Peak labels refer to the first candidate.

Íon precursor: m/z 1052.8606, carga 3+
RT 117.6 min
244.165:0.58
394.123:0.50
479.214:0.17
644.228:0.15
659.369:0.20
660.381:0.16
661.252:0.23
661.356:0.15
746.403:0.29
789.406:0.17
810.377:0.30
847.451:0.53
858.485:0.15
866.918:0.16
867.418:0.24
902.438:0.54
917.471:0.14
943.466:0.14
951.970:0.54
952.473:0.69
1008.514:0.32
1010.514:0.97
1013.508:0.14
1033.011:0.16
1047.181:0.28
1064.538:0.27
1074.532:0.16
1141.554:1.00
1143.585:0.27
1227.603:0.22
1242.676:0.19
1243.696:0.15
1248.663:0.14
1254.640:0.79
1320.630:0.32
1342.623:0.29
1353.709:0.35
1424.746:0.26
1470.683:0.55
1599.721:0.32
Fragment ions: 244.165 [y_2], 659.369 [y_7], 746.403 [y_8], 847.451 [y_9], 1010.514 [y_10], 1141.554 [y_11], 1254.640 [y_12], 1353.709 [y_13], 1424.746 [y_14], 1248.663 [y_24²⁺], 1320.630 [b_12], 810.377 [b_15²⁺], 866.918 [b_16²⁺], 902.438 [b_17²⁺], 951.970 [b_18²⁺], 1008.514 [b_19²⁺], 644.228 [b_6-NH3], 943.466 [b_18-NH3²⁺], 1047.181 [prec-NH3³⁺], 660.381 [internal PHSKPL], 867.418 [b_16²⁺ 13C], 952.473 [b_18²⁺ 13C]
Candidates:
* ASMENQPHSKPLPSDIAVIMYTSGSTGLPK (strong)
PTMs: none
Formula: C137H222N36O45S2
Monoisotopic mass: 3155.5631 Da
Mass error: -1.0 ppm
Matched intensity: 68%
Bonds covered: 12 of 29
Taxon: Homo sapiens
Residues whose order the peaks leave open: A1-Q6, P7-L12, P13-D15, G24-L28, P29-K30

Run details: Organisms in this study: Homo sapiens and Mus musculus. Digestion protease: trypsin. MS/MS acquired on Q Exactive.